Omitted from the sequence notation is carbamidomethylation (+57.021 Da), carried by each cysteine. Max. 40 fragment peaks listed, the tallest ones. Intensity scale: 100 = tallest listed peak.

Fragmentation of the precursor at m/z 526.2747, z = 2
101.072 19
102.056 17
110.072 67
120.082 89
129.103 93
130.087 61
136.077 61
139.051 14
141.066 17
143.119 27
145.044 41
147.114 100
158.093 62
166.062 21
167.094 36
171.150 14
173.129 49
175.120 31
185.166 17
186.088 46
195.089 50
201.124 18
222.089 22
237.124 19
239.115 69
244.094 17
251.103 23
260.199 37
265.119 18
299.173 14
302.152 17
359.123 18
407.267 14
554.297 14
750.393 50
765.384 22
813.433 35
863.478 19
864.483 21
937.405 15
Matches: {"THPFGFFAK": 0.40}
Assigned peaks:
110.07 → Imm-H
120.08 → Imm-F
129.10 → y1-H2O
130.09 → y1-NH3
147.11 → y1
201.12 → y2-NH3
239.12 → b2
302.15 → internal PFG
813.43 → y7

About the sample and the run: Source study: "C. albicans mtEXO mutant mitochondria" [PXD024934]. The sample under study is from Candida albicans. Sample details: material: isolated mitochondria; extract: FASP trypsin digest. Enzyme used for proteolysis: trypsin. Fragment spectra were generated by HCD and measured on LTQ Orbitrap Elite.